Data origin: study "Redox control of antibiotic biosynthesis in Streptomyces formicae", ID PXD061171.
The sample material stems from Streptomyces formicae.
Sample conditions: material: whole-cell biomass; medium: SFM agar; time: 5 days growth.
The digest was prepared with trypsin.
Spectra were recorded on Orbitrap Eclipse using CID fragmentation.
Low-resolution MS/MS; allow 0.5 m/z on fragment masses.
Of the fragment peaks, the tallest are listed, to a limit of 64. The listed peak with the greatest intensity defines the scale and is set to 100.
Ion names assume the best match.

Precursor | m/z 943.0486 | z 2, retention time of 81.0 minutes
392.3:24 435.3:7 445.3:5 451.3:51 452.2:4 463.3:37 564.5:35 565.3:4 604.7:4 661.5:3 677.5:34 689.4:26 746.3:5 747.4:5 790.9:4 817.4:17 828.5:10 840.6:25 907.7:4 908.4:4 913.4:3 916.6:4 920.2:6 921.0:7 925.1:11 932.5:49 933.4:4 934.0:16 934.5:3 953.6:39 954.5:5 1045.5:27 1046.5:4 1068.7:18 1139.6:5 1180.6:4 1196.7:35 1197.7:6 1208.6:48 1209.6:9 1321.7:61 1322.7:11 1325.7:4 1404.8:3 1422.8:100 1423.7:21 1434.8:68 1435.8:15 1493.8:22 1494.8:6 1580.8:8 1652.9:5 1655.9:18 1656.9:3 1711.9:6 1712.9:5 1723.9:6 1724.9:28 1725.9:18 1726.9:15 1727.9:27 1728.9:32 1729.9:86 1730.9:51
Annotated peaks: {"392.3": "b(1)", "435.3": "a(2)", "445.3": "b(2)-H2O", "451.3": "y(1)", "452.2": "y(1) iso1", "463.3": "b(2)", "564.5": "y(2)", "565.3": "y(2) iso1", "661.5": "a(4)", "677.5": "y(3)", "689.4": "b(4)", "746.3": "b(5)", "747.4": "y(11)²⁺", "817.4": "b(6)", "840.6": "y(4)", "932.5": "b(7)", "933.4": "b(7) iso1", "934.0": "parent-H2O²⁺", "953.6": "y(5)", "954.5": "y(5) iso1", "1045.5": "b(8)", "1046.5": "b(8) iso1", "1068.7": "y(6)", "1139.6": "y(7)", "1180.6": "a(9)", "1196.7": "y(8)", "1197.7": "y(8) iso1", "1208.6": "b(9)", "1209.6": "b(9) iso1", "1321.7": "b(10)", "1322.7": "b(10) iso1", "1325.7": "y(9)", "1404.8": "y(10)-H2O", "1422.8": "y(10)", "1423.7": "y(10) iso1", "1434.8": "b(11)", "1435.8": "b(11) iso1", "1493.8": "y(11)", "1494.8": "y(11) iso1"}
ID: [TMTpro]-SAPEGADLYLLK[TMTpro] - very strong, 99%
Modified residues: a TMTpro tag on the N-terminus and a TMTpro tag on K12 | Precursor error: -1.4 ppm | Intensity explained: 70% | Bonds covered: 11 of 11 | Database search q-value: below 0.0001 | Source protein: O-methyltransferase, family 2 (KY5_6801, A0A291QJB7) | Residues: 234-245 | Precursor neutral mass: 1884.083 Da | Order taken from the database: none